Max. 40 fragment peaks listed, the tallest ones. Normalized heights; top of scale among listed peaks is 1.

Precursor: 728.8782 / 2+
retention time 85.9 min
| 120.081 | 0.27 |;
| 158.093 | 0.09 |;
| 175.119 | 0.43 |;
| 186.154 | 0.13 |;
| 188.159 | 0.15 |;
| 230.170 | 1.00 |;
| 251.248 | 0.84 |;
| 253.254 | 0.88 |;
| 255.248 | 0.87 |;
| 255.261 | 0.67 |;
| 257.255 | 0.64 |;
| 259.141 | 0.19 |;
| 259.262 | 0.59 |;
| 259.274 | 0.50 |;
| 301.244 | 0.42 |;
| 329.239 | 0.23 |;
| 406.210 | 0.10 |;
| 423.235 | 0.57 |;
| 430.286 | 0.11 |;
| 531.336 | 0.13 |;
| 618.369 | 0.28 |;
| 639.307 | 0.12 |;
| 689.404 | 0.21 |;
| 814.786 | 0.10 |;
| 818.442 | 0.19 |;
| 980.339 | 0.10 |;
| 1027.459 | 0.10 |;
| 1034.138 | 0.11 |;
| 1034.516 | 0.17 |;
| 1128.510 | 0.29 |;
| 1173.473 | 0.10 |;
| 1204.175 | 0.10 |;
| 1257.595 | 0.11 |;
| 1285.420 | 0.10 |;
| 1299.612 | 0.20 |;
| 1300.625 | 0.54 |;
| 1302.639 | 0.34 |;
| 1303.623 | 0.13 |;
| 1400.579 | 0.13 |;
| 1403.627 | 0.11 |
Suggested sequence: [TMT6plex]-VTTSAETDFTR
Reliability: very strong, 99%
Not ruled out: -
Modified residues: a TMT 6/10/11-plex tag on the N-terminus
Theoretical neutral mass: 1455.7408 Da
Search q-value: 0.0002
Protein's organism: Mytilus galloprovincialis
Fragment matches: 230.170 -> tag ion | 423.235 -> y3 | 175.119 -> y1 | 301.244 -> a1 | 1128.510 -> y10 | 618.369 -> b4 | 120.081 -> imm F | 329.239 -> b1 | 689.404 -> b5 | 259.141 -> y2-NH3 | 818.442 -> b6 | 1034.516 -> b8 | 531.336 -> b3 | 639.307 -> y5 | 430.286 -> b2 | 406.210 -> y3-NH3 | 1027.459 -> y9 | 158.093 -> y1-NH3

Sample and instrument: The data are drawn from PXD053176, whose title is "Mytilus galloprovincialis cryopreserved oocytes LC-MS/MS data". The biological source of the sample is Mytilus galloprovincialis. The sample: material: oocytes; multiplexed conditions: seawater control, DMSO 1.5 M, ethylene glycol 1.5 M, each cryoprotectant with flash freezing or monitored slow freezing; fraction: 6. The digest was prepared with trypsin. Instrument: LTQ Orbitrap Elite.